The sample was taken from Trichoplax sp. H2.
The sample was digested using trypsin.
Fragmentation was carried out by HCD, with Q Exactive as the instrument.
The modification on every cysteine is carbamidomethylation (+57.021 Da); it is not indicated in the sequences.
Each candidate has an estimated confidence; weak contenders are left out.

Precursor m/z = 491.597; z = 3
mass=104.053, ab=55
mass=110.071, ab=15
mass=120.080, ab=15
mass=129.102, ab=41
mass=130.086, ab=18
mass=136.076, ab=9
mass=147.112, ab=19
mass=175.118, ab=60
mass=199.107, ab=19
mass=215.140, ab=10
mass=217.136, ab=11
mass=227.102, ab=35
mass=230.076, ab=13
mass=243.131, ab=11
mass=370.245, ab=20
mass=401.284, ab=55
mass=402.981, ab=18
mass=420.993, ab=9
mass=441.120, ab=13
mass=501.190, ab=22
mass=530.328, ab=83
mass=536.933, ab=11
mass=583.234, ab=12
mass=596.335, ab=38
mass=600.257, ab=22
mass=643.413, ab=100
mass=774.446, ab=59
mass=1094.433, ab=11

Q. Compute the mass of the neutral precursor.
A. Multiplying (m/z − 1.00728) by 3 gives a neutral mass of 1471.769 Da.

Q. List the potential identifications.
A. NDEAAVVMLELLR, probability 0.99

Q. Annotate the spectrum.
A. 175.118 (y1), 401.284 (y3), 530.328 (y4), 643.413 (y5), 774.446 (y6), 230.076 (b2), 501.190 (b5), 600.257 (b6), 583.234 (b6-NH3), 243.131 (int(LE)), 104.053 (immonium M)

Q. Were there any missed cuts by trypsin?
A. No, none.

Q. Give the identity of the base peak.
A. You are looking at y5 at m/z 643.413, which corresponds to the last 5 residues (LELLR), charge 1+.

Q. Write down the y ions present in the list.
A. y1, y3, y4, y5 and y6.

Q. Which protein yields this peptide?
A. Eukaryotic translation initiation factor 3 subunit M (TRIADDRAFT_63476, B3RK58, Trichoplax adhaerens), residues 197 to 209.